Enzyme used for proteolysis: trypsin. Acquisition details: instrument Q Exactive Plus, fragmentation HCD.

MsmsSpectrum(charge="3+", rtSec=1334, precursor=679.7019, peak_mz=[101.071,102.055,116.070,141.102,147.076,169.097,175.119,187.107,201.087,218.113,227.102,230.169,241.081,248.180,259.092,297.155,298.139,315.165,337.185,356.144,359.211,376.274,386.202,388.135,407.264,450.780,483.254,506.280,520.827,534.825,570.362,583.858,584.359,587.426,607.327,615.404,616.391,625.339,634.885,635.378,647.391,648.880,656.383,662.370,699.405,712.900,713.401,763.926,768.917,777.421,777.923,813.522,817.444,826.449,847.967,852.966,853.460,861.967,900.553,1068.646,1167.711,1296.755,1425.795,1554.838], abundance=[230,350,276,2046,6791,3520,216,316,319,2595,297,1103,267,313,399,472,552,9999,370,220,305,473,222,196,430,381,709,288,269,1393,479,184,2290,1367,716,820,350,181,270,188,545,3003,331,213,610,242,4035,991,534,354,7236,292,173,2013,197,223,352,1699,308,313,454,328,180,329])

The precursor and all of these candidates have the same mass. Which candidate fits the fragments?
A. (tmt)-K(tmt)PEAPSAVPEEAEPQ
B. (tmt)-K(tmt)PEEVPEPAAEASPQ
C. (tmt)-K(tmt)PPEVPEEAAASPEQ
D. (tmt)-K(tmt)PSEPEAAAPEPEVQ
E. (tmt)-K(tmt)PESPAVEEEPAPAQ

Answer: E

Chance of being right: 99%
Labelled peaks: 101.07 = imm. Q, 102.06 = imm. E, 141.10 = int(PA-28), 147.08 = y1, 169.10 = int(PA), 201.09 = y2-17, 218.11 = y2, 227.10 = int(PE), 230.17 = cleaved tag, 241.08 = int(EE-18), 259.09 = int(EE), 297.16 = y3-18, 298.14 = y3-17, 315.17 = y3, 337.19 = int(PAPA), 356.14 = int(EEP), 386.20 = y4, 388.14 = int(EEE), 407.26 = b3(2+), 450.78 = b4(2+), 483.25 = y5, 534.83 = b6(2+), 584.36 = b7(2+), 587.43 = b1, 648.88 = b8(2+), 713.40 = b9(2+), 768.92 = b10-18(2+), 777.92 = b10(2+), 813.52 = b3, 817.44 = b11-18(2+), 826.45 = b11(2+), 852.97 = b12-18(2+), 853.46 = b12-17(2+), 861.97 = b12(2+), 900.55 = b4, 1068.65 = b6, 1167.71 = b7, 1296.76 = b8, 1425.80 = b9, 1554.84 = b10